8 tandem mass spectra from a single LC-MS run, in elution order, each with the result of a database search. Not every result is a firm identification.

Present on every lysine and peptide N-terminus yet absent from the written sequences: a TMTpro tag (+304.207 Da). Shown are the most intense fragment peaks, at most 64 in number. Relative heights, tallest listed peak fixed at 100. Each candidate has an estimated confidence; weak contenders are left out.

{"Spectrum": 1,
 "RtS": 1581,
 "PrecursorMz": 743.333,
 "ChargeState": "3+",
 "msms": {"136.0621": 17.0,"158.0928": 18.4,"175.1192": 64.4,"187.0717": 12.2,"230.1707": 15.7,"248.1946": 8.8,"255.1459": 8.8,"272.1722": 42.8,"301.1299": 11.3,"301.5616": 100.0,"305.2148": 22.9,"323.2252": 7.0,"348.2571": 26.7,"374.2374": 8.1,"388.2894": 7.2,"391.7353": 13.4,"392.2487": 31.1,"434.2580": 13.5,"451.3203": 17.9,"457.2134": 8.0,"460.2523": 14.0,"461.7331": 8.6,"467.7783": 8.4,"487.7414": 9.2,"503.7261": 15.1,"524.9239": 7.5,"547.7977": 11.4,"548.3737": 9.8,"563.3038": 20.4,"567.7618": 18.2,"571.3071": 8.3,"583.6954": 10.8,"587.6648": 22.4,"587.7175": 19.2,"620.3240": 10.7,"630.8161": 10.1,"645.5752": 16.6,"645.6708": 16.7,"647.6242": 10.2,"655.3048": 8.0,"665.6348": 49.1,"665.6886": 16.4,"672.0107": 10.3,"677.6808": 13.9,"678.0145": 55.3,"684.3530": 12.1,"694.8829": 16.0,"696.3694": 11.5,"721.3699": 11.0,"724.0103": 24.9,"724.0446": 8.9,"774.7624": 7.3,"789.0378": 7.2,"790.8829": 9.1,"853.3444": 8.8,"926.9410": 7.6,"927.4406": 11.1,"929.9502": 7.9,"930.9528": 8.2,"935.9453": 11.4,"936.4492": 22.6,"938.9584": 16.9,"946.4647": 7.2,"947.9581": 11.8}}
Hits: {"EEGTGESAGGS[Phospho]PARS[Phospho]LTR at M+2": "outside chance, 25%", "EEGTGESAGGS[Phospho]PARSLT[Phospho]R at M+2": "outside chance, 15%", "EEGT[Phospho]GESAGGSPARS[Phospho]LTR at M+2": "outside chance, 15%", "EEGTGES[Phospho]AGGSPARS[Phospho]LTR at M+2": "outside chance, 10%", "anything else": "outside chance, 35%"}
The fragments leave the site open.
Assignments, taking the likeliest candidate: 175.1192 (y1), 434.2580 (b1), 563.3038 (b2), 620.3240 (b3), 721.3699 (b4), 158.0928 (y1-NH3), 391.7353 (y7-H3PO4^2), 305.2148 (cleaved tag)

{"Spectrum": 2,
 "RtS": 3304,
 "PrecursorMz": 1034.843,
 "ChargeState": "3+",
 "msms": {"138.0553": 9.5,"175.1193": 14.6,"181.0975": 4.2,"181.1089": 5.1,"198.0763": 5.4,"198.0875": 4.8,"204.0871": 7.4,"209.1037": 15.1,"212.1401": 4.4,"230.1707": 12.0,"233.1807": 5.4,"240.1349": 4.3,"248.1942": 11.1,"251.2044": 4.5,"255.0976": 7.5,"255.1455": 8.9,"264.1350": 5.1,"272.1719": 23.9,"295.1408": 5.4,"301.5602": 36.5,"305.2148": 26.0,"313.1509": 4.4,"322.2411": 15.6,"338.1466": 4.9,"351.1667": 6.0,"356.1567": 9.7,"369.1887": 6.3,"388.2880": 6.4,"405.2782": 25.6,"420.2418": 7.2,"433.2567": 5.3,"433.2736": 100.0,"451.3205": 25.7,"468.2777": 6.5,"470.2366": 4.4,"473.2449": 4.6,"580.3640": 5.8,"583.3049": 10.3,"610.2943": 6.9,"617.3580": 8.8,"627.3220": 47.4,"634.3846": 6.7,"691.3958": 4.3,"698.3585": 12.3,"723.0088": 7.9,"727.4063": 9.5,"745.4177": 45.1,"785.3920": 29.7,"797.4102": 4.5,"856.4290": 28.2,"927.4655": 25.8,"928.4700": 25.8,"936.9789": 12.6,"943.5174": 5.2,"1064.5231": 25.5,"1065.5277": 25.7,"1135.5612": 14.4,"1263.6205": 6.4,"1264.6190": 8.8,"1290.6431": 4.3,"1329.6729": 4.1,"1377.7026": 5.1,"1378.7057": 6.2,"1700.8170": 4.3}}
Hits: {"QPSQPTT[Phospho]SQSLGQLQAHAASAPGSNPR at M+2": "outside chance, 35%", "QPSQPTTS[Phospho]QSLGQLQAHAASAPGSNPR at M+2": "outside chance, 20%", "QPSQPTT[Phospho]SQ[Deamidated]SLGQLQAHAASAPGSNPR at M+1": "outside chance, 20%", "QPSQPTTSQS[Phospho]LGQLQAHAASAPGSNPR at M+2": "outside chance, 10%", "anything else": "outside chance, 15%"}
Assignments, taking the likeliest candidate: 175.1193 (y1), 272.1719 (y2), 473.2449 (y4), 627.3220 (y6), 698.3585 (y7), 785.3920 (y8), 856.4290 (y9), 927.4655 (y10), 1064.5231 (y11), 1135.5612 (y12), 1263.6205 (y13), 433.2736 (b1), 617.3580 (b3), 745.4177 (b4), 943.5174 (b6), 255.1455 (y2-NH3), 369.1887 (y3-NH3), 610.2943 (y6-NH3), 936.9789 (y19-NH3^2), 727.4063 (b4-H2O), 405.2782 (a1), 181.1089 (int(AH-CO)), 209.1037 (int(AH)), 295.1408 (int(PSQ-H2O)), 313.1509 (int(PSQ)), 356.1567 (int(PGSN)), 305.2148 (cleaved tag), 928.4700 (y10 iso1), 1065.5277 (y11 iso1), 1264.6190 (y13 iso1)

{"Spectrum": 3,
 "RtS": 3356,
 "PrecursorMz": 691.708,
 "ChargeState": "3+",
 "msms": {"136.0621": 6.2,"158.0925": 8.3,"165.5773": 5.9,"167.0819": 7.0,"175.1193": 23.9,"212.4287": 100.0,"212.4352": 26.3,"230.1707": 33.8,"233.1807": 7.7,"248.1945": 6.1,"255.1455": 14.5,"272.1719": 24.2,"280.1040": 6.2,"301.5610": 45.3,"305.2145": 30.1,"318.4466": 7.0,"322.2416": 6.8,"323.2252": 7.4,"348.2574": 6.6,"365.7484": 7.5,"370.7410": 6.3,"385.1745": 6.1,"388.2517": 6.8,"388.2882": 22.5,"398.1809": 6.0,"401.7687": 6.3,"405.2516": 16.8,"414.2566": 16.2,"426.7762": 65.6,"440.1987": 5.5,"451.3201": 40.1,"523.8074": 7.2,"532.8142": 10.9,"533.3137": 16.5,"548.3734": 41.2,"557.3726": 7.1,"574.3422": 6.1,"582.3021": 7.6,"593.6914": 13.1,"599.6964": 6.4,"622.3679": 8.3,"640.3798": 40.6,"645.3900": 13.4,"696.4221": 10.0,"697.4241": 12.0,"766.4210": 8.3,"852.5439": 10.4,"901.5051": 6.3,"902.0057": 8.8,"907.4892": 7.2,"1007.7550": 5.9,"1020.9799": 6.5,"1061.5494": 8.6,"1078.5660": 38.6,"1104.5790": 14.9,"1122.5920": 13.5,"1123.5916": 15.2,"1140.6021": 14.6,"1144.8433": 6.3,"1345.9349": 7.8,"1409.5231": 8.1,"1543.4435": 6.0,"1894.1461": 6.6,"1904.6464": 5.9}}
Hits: {"KDPSQTS[Phospho]PLGTPR at M+1": "uncertain, 60%", "KDPSQT[Phospho]SPLGTPR at M+1": "outside chance, 5%", "anything else": "outside chance, 35%"}
The fragments leave the site open.
Assignments, taking the likeliest candidate: 175.1193 (y1), 272.1719 (y2), 640.3798 (y6), 852.5439 (b2), 426.7762 (b2^2), 158.0925 (y1-NH3), 255.1455 (y2-NH3), 622.3679 (y6-H2O), 1122.5920 (y11-H3PO4), 305.2145 (cleaved tag), 1123.5916 (y11-H3PO4 iso1)

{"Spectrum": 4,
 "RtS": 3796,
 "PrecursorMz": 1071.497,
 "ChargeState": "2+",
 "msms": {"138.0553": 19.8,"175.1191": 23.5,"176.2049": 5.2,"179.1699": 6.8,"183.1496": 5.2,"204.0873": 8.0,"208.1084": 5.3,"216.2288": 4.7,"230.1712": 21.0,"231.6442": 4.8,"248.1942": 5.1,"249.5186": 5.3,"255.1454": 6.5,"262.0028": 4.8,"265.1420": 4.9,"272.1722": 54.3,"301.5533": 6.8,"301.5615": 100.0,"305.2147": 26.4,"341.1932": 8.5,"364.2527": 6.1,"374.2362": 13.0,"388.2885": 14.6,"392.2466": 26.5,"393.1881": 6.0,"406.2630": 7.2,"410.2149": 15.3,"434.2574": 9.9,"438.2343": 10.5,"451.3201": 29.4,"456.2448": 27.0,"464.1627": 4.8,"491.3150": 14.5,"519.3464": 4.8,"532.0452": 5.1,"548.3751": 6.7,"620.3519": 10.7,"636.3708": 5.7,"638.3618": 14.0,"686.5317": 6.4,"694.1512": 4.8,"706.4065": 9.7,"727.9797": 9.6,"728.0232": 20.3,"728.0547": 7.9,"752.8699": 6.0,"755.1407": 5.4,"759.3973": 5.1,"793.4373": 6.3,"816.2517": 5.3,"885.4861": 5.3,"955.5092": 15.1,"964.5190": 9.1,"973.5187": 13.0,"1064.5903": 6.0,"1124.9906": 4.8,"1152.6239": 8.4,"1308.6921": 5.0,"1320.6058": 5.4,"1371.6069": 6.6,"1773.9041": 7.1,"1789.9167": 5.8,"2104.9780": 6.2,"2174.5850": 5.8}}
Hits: {"SVSGASTGLSSS[Phospho]PLSS[Phospho]PR at M+1": "favoured, 65%", "SVSGASTGLSS[Phospho]SPLSS[Phospho]PR at M+1": "outside chance, 10%", "SVSGASTGLS[Phospho]SSPLSS[Phospho]PR at M+1": "outside chance, 10%", "anything else": "outside chance, 15%"}
The fragments leave the site open.
Assignments, taking the likeliest candidate: 175.1191 (y1), 272.1722 (y2), 392.2466 (b1), 491.3150 (b2), 706.4065 (b5), 793.4373 (b6), 1064.5903 (b9), 255.1454 (y2-NH3), 341.1932 (y3-H3PO4), 638.3618 (y6-H3PO4), 364.2527 (a1), 305.2147 (cleaved tag)

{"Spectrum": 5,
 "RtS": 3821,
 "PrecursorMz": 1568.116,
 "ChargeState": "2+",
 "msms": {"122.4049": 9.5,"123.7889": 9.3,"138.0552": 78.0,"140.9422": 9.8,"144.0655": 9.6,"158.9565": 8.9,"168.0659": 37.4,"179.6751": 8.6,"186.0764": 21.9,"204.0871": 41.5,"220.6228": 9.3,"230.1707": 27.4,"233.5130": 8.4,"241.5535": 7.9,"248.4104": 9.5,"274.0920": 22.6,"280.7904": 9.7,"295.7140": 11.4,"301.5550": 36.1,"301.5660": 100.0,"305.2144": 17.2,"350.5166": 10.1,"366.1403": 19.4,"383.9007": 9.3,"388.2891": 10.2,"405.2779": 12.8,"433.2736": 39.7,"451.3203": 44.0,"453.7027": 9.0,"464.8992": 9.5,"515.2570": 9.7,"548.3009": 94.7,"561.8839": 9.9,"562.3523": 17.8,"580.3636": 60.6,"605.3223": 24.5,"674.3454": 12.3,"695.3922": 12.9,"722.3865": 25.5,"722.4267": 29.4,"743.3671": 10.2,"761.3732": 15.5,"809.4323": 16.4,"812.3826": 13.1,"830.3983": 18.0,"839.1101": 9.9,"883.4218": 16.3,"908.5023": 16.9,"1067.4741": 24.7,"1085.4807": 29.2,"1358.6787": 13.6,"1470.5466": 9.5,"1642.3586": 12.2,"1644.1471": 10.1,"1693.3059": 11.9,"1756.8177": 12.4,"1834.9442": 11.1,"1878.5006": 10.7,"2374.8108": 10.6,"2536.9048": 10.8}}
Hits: {"QDGS[Phospho]SS[Phospho]AS[Phospho]DPDADYSAEVNDEK": "uncertain, 60%", "QDGSS[Phospho]S[Phospho]AS[Phospho]DPDADYSAEVNDEK": "outside chance, 25%", "QDGS[Phospho]S[Phospho]SAS[Phospho]DPDADYSAEVNDEK": "outside chance, 5%"}
The fragments leave the site open.
Assignments, taking the likeliest candidate: 451.3203 (y1), 580.3636 (y2), 695.3922 (y3), 809.4323 (y4), 908.5023 (y5), 1358.6787 (y9), 1756.8177 (y13), 433.2736 (b1), 548.3009 (b2), 605.3223 (b3), 562.3523 (y2-H2O), 674.3454 (b4-H3PO4), 761.3732 (b5-H3PO4), 405.2779 (a1), 305.2144 (cleaved tag)

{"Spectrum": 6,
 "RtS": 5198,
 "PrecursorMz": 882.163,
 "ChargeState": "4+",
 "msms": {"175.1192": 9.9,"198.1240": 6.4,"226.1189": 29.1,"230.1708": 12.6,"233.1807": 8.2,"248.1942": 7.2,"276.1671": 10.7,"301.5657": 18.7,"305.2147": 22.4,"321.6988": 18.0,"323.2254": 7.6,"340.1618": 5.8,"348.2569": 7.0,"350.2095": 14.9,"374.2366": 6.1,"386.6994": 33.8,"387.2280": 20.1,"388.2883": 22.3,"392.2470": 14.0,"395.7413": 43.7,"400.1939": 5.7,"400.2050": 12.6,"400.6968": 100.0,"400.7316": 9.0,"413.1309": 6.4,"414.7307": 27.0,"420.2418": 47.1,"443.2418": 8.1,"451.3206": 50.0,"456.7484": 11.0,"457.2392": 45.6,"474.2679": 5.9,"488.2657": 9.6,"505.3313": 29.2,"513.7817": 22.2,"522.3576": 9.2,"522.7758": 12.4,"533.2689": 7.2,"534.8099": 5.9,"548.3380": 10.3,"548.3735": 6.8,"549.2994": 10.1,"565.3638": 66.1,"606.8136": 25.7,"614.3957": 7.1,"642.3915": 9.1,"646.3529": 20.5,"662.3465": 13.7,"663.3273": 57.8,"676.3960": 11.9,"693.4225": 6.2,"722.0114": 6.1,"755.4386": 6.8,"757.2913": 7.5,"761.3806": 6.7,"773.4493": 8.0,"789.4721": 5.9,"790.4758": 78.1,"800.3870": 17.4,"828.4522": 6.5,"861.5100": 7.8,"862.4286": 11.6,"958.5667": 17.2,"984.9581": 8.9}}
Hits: {"N[Deamidated]GADHLLADAY[Phospho]SGHDGSPEM[Oxidation]QPAPQNK": "probable, 90%"}
Assignments: 451.3206 (y1), 565.3638 (y2), 693.4225 (y3), 790.4758 (y4), 395.7413 (y4^2), 861.5100 (y5), 958.5667 (y6), 420.2418 (b1), 663.3273 (b4), 800.3870 (b5), 400.6968 (b5^2), 457.2392 (b6^2), 513.7817 (b7^2), 549.2994 (b8^2), 606.8136 (b9^2), 548.3380 (y2-NH3), 676.3960 (y3-NH3), 773.4493 (y4-NH3), 387.2280 (y4-NH3^2), 392.2470 (a1), 198.1240 (int(QP-CO)), 226.1189 (int(QP)), 340.1618 (int(PQN)), 305.2147 (cleaved tag)

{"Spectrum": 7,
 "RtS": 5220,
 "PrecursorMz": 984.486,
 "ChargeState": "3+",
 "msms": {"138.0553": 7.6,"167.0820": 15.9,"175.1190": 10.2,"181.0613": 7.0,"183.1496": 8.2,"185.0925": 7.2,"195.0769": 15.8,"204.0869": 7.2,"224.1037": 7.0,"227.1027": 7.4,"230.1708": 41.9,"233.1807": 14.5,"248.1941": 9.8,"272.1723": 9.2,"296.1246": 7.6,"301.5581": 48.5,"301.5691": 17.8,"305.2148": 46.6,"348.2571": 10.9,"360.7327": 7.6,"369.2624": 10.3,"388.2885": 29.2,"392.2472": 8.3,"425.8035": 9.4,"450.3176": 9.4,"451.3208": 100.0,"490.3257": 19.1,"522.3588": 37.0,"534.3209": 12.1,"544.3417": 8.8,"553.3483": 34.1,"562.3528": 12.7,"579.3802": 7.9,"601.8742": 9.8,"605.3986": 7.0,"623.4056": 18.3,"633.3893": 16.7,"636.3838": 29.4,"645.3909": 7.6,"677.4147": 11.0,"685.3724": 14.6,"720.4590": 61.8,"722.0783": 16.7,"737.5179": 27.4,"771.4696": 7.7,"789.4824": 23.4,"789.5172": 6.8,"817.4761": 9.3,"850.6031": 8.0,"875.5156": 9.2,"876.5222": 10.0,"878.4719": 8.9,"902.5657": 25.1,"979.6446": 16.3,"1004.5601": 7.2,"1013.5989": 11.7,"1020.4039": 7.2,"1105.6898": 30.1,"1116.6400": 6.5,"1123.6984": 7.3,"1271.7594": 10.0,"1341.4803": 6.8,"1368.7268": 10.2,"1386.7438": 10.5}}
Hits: {"KLEGS[Phospho]PS[Phospho]PEEELS[Phospho]PTAK": "probable, 90%"}
Assignments: 451.3208 (y1), 522.3588 (y2), 623.4056 (y3), 720.4590 (y4), 360.7327 (y4^2), 737.5179 (b1), 369.2624 (b1^2), 850.6031 (b2), 425.8035 (b2^2), 979.6446 (b3), 490.3257 (b3^2), 605.3986 (y3-H2O), 789.4824 (y5-H3PO4), 902.5657 (y6-H3PO4), 1386.7438 (y10-H3PO4), 1105.6898 (b5-H3PO4), 553.3483 (b5-H3PO4^2), 601.8742 (b6-H3PO4^2), 685.3724 (b7-H3PO4^2), 227.1027 (int(PE)), 305.2148 (cleaved tag)

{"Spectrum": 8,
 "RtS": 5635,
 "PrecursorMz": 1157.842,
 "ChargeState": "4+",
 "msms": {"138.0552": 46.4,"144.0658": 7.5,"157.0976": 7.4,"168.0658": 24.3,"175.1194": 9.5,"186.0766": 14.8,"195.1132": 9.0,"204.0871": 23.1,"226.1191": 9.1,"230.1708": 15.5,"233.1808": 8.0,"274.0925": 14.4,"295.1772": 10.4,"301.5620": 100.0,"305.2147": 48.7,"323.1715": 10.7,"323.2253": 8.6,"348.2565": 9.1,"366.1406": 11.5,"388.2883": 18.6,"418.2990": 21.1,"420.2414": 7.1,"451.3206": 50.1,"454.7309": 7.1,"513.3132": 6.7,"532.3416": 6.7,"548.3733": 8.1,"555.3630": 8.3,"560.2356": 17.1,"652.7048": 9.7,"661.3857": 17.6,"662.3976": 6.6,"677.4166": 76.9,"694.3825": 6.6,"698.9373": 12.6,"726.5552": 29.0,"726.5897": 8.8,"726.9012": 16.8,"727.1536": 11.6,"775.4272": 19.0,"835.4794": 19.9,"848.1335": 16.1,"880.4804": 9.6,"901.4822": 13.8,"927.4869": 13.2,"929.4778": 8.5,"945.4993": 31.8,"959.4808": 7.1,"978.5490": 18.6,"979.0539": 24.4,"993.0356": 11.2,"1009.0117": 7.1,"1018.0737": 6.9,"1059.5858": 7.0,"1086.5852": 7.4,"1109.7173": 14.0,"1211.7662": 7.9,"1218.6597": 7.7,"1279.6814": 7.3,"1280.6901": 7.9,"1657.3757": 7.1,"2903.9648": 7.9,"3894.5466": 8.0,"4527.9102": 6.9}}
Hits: {"LNENST[Phospho]PEKTDVTPSTTS[Phospho]PPSYDSVTKPEK at M+2": "outside chance, 35%", "LNENST[Phospho]PEKTDVT[Phospho]PSTTSPPSYDSVTKPEK at M+2": "outside chance, 15%", "LNENS[Phospho]TPEKTDVTPSTTS[Phospho]PPSYDSVTKPEK at M+2": "outside chance, 10%", "LNENST[Phospho]PEKTDVTPS[Phospho]TTSPPSYDSVTKPEK at M+2": "outside chance, 5%", "anything else": "outside chance, 35%"}
The fragments leave the site open.
Assignments, taking the likeliest candidate: 451.3206 (y1), 677.4166 (y3), 1109.7173 (y4), 555.3630 (y4^2), 698.9373 (y7^2), 978.5490 (y12^2), 652.7048 (y12^3), 418.2990 (b1), 532.3416 (b2), 661.3857 (b3), 775.4272 (b4), 959.4808 (b11^2), 1009.0117 (b12^2), 945.4993 (b6-H3PO4), 560.2356 (int(PPSYD)), 305.2147 (cleaved tag), 979.0539 (y12^2 iso1)

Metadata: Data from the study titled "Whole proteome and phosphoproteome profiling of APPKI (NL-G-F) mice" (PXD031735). The origin of the sample is Mus musculus. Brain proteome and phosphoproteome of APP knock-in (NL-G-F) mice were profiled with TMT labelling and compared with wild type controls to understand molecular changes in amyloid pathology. The sample: material: brain. The sample was digested using trypsin. These are HCD spectra acquired on Q Exactive HF.